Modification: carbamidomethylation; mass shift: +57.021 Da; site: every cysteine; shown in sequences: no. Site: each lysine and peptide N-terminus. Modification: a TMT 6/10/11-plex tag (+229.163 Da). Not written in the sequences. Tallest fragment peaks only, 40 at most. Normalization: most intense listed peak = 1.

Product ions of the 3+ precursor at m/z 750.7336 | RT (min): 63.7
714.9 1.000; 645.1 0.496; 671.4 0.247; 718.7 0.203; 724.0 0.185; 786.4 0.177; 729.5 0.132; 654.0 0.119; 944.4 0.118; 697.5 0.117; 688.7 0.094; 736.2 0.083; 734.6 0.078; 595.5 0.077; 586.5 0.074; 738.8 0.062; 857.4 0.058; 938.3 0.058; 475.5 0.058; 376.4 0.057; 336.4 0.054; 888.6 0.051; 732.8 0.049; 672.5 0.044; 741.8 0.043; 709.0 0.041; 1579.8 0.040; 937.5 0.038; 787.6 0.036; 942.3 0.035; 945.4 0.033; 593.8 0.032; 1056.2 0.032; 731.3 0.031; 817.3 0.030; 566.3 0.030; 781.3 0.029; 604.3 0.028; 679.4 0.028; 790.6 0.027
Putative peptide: TSNGDLSDSTVSADPVVK
Conf.: high
Modified residues: only the fixed ones
Chemical formula: C89[13C]8H162N22[15N]2O36
Error: -0.1 ppm
Cleavages seen: 8 of 17
Protein: WASH complex subunit 4 (WASHC4, Q2M389)
Position in protein: 1156-1173
Interpreted peaks: 645.1: b(11)-H2O^2; 671.4: y(4); 724.0: b(13)-H2O^2; 786.4: y(5); 654.0: b(11)^2; 944.4: y(7); 697.5: b(12)^2; 595.5: b(10)-H2O^2; 857.4: y(6); 938.3: b(17)^2; 475.5: y(2); 376.4: y(1); 336.4: y(4)^2; 888.6: b(16)^2; 732.8: b(13)^2; 672.5: y(4) iso1; 1579.8: b(14); 787.6: y(5) iso1; 945.4: y(7) iso1; 817.3: b(6); 781.3: b(14)-H2O^2; 604.3: b(10)^2; 790.6: b(14)^2

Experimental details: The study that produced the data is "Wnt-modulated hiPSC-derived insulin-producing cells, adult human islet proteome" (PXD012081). The sample material stems from Homo sapiens. Sample conditions: run type: fraction series; material: hiPSC-derived pancreatic endocrine cells and adult pancreatic islets (mixed in TMT pool); extract: basic pH reversed-phase peptide fraction. Digest: trypsin. Spectra from Orbitrap Fusion, fragmentation method CID. Low-resolution MS/MS; allow 0.5 m/z on fragment masses.